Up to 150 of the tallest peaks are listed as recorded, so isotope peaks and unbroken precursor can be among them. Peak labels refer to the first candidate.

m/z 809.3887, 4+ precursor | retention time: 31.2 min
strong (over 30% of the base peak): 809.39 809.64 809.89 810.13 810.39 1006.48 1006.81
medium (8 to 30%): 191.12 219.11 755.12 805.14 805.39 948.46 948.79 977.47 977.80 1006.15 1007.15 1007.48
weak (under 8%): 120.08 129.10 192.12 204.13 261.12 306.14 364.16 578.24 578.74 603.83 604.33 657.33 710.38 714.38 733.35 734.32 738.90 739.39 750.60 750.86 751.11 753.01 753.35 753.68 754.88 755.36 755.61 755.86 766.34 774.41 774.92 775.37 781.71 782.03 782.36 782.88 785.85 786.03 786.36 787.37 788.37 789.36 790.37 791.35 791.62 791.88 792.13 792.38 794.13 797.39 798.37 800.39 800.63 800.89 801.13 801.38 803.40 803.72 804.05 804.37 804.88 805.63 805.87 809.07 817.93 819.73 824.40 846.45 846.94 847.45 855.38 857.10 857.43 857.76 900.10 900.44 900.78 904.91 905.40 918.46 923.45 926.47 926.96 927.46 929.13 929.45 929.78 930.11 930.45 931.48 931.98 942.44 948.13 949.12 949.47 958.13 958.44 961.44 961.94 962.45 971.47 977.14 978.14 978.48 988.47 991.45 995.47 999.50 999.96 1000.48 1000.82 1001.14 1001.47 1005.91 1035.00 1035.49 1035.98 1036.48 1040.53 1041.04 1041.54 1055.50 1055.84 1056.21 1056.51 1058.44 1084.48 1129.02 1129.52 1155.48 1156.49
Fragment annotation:
- parent++++ 2nd isotope, 809.89
- parent++++, 809.39
- parent++++ isotope, 809.64
- y26+++ isotope, 1006.48
- y26+++ 2nd isotope, 1006.81
- y26+++, 1006.15
- y26+++ 3rd isotope, 1007.15
- a2, 191.12
- parent-NH3++++ isotope, 805.39
- parent-NH3++++, 805.14
- b2, 219.11
- y24+++ isotope, 948.46
- y24+++ 2nd isotope, 948.79
- parent-NH3++++ 2nd isotope, 805.63
- F immonium, 120.08
- y25+++, 977.14
- y24+++, 948.13
- parent-H2O++++, 804.88
- y9, 1155.48
- y24+++ 3rd isotope, 949.12
- y22+++ isotope, 900.44
- y23+++, 929.13
- y27++++, 791.62
- y21+++ isotope, 857.43
- y9++, 578.24
- y15++, 904.91
- y9 isotope, 1156.49
- y1-H2O, 129.10
- y9++ isotope, 578.74
- b3, 306.14
- y3, 364.16
- b12++, 657.33
- y16++, 961.44
- y21+++ 2nd isotope, 857.76
- y19+++, 781.71
- a2 isotope, 192.12
- b19++, 1040.53
- y13++, 785.85
- y15++ isotope, 905.40
- y22+++ 2nd isotope, 900.78
- b19++ isotope, 1041.04
- y2, 204.13
- y16++ 2nd isotope, 962.45
- y16++ isotope, 961.94
- y21+++, 857.10
- y8, 1058.44
- b19++ 2nd isotope, 1041.54
- b15-NH3++, 824.40
- y22+++, 900.10
Candidates:
1. AFSSGSELIRHQITHTGEKPYEC(cam)IEC(cam)GK: 99%
Modified residues: carbamidomethylation on C23 and carbamidomethylation on C26; Molecular formula: C138H216N40O46S2; Precursor mass error: +0.7 ppm; Bond coverage: 15 of 27; Precursor neutral mass: 3233.526 Da; Residues whose order the peaks leave open: R10-Q12, T14-H15, T16-K19, Y21-E25, G27-K28

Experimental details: Recorded for this sample: run type: standard. MS2 fragmentation method: HCD. Origin: chemical peptide synthesis.